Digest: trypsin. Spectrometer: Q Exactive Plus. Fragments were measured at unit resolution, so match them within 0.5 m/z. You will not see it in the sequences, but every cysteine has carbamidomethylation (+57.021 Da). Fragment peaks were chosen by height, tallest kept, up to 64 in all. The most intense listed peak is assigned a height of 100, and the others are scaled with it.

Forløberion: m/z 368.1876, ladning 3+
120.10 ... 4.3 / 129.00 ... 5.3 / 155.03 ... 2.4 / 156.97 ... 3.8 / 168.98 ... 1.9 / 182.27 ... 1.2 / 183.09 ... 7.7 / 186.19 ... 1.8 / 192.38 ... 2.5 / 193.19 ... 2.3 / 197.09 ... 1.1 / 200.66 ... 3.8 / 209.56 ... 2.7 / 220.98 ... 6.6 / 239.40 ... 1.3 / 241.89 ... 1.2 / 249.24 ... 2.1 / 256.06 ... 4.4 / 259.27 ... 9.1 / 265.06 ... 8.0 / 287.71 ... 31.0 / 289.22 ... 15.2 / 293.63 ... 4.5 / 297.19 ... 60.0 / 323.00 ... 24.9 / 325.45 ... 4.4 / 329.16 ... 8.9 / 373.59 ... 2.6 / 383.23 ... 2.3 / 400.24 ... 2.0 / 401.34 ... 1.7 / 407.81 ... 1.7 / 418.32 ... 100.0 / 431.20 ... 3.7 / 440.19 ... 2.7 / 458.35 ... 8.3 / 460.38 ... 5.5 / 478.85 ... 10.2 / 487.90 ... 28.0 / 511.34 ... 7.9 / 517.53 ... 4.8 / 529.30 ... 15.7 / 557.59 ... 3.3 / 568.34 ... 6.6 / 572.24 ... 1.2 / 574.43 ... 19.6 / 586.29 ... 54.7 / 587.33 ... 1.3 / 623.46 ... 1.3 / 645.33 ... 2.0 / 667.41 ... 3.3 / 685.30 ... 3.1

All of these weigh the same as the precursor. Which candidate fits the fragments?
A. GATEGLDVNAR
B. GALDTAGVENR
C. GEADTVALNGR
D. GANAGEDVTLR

Answer: B, GALDTAGVENR.

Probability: 0.99
Annotation:
y2: 289.22
y3: 418.32
y4: 517.53
y4^2: 259.27
y5: 574.43
y5^2: 287.71
y6^2: 323.00
y8^2: 431.20
y9^2: 487.90
b2: 129.00
b5: 458.35
b6: 529.30
b7: 586.29
b8: 685.30
y9-18^2: 478.85
b6-18: 511.34
b7-18: 568.34
b8-18: 667.41
a4: 329.16
b7 iso1: 587.33